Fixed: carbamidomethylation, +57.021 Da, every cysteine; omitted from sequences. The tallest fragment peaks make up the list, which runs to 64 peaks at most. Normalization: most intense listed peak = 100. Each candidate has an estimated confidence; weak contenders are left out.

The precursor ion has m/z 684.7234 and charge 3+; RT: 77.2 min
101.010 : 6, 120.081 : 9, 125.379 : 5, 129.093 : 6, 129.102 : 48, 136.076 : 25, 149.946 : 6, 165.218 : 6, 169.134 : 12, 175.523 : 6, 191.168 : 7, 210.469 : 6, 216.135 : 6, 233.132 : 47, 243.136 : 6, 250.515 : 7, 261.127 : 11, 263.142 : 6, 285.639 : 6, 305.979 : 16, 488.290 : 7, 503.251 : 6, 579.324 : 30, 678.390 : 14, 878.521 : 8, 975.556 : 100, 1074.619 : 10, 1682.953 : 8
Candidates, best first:
1. M[Oxidation]ILELFSKVPSLVGSFIR: fairly high, 90%
Modified residues: oxidation on M1; Molecular formula: C96H158N22O25S; Explained intensity: 58%; From protein: Glutathione S-transferase omega-1 (GSTO1, P78417); Precursor neutral mass: 2051.148 Da; Order not shown by the fragments: M1-I2, L3-E4, L5-K8, S11-L12, G14-R18
Annotation:
120.081 imm(F)
216.135 internal SK
233.132 a2
261.127 b2
488.290 y9^2
503.251 b4
579.324 y5
678.390 y6
878.521 y8
975.556 y9
1074.619 y10

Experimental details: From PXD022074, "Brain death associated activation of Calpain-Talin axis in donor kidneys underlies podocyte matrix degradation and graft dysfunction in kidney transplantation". organism=Homo sapiens. The sample: run type: fraction series; material: kidney cortex biopsy, pooled; fraction: gel slice 18. The protease used was trypsin. Analysis was carried out on Q Exactive HF.